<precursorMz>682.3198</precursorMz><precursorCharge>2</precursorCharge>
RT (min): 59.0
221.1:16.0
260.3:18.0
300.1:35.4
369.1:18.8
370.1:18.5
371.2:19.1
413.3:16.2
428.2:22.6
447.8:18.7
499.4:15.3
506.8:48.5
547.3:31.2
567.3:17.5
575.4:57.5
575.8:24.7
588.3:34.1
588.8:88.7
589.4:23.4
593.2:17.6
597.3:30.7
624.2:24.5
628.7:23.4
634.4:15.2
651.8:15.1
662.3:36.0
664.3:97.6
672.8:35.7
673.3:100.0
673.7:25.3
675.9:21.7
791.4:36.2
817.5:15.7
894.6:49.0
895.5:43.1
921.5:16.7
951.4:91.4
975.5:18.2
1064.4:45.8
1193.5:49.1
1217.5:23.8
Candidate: AVELC[+57.0215]EDGTELK
Confidence: 0.99
Other contenders: -
PTMs: carbamidomethylation on C5; Elemental formula: C56H94N14O23S; Precursor mass error: -6.3 ppm; Bonds covered: 9 of 11; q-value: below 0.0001; Protein: PH domain-containing protein (AB1Y20_001513, A0AB34K7Z4); Position in protein: 297-308; Species: Prymnesium parvum
Peak labels:
260.3	y2
300.1	b3
371.2	y3-18
413.3	b4
547.3	y5
597.3	y10^2+
662.3	y6
673.3	parent-18^2+
791.4	y7
951.4	y8
975.5	b9
1064.4	y9
1193.5	y10
1217.5	b11

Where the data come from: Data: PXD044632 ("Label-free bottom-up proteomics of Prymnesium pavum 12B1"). The biological source of the sample is Prymnesium parvum. Sample details: strain: 12B1; material: lyophilized cell pellet; extract: tryptic peptides (urea/SDS lysate). The proteins were cleaved with trypsin. Acquisition: CID on Orbitrap Fusion. Expect fragment mass errors of up to 0.5 m/z.